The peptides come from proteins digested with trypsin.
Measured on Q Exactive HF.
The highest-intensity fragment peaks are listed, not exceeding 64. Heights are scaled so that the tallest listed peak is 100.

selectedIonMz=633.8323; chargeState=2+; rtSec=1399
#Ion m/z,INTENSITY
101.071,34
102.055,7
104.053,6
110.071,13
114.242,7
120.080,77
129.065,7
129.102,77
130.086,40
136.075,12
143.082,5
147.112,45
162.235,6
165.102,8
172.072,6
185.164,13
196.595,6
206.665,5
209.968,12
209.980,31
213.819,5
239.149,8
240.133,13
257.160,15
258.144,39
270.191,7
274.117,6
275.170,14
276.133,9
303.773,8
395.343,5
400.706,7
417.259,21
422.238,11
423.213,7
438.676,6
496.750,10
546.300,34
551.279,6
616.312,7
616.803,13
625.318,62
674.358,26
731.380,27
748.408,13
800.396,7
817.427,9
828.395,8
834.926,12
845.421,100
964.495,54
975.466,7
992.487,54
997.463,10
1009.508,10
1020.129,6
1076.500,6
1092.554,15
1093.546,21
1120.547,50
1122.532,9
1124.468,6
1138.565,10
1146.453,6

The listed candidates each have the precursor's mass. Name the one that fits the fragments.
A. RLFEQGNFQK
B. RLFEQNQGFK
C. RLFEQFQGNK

A, namely RLFEQGNFQK. Matched b and y fragment ions: 14 for A, 7 for B and 7 for C.

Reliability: 99%
Peak labels:
b7: 845.421
y1-H2O: 129.102
imm F: 120.080
p-NH3++: 625.318
b8: 992.487
a8: 964.495
b9: 1120.547
y1: 147.112
y1-NH3: 130.086
y2-NH3: 258.144
b4: 546.300
imm Q: 101.071
b6: 731.380
b5: 674.358
b3: 417.259
y2-H2O: 257.160
a9: 1092.554
y2: 275.170
y3: 422.238
b8++: 496.750
y8: 997.463
int FQ: 276.133
a7: 817.427
b7-NH3: 828.395
b7++: 423.213
imm E: 102.055
b8-NH3: 975.466
b2: 270.191
int GN: 172.072